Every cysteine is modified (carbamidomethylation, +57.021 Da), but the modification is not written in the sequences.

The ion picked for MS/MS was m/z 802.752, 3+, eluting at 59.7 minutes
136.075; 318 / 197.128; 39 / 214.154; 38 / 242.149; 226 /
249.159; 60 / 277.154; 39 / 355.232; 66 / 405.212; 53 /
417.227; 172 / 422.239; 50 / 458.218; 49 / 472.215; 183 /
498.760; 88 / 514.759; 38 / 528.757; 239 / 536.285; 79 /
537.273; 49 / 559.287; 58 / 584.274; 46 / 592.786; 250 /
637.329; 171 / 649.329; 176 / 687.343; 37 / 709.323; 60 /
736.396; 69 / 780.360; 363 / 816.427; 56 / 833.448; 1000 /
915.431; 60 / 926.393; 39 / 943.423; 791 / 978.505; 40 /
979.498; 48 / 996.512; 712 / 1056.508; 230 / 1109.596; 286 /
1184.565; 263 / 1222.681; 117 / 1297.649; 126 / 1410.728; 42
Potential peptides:
  NTHGIDAAYIQLIYPVTNFQK [99%]
Modifications: none; Monoisotopic mass: 2405.2379 Da; Matched intensity: 97%; Bond coverage: 12 of 20; Protein's organism: Homo sapiens; Measured neutral mass: 2405.234 Da
Assigned peaks:
136.075; 318 = Imm-Y / 197.128; 39 = internal PV / 214.154; 38 = internal IQ-CO / 242.149; 226 = internal IQ /
249.159; 60 = internal YI-CO / 277.154; 39 = internal YI / 355.232; 66 = internal IQL / 405.212; 53 = y3-NH3+ /
417.227; 172 = y7++ / 422.239; 50 = y3+ / 458.218; 49 = n/a / 472.215; 183 = b9++ /
498.760; 88 = y8++ / 514.759; 38 = n/a / 528.757; 239 = b10++ / 536.285; 79 = y4+ /
537.273; 49 = n/a / 559.287; 58 = internal PVTNF / 584.274; 46 = b11-NH3++ / 592.786; 250 = b11++ /
637.329; 171 = y5+ / 649.329; 176 = b12++ / 687.343; 37 = internal PVTNFQ / 709.323; 60 = b7+ /
736.396; 69 = y6+ / 780.360; 363 = b8+ / 816.427; 56 = y7-NH3+ / 833.448; 1000 = y7+ /
915.431; 60 = a9+ / 926.393; 39 = b9-NH3+ / 943.423; 791 = b9+ / 978.505; 40 = y8-H2O+ /
979.498; 48 = n/a / 996.512; 712 = y8+ / 1056.508; 230 = b10+ / 1109.596; 286 = y9+ /
1184.565; 263 = b11+ / 1222.681; 117 = y10+ / 1297.649; 126 = b12+ / 1410.728; 42 = b13+

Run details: This sample is of Homo sapiens origin. The protease here was trypsin. Fragmentation: HCD.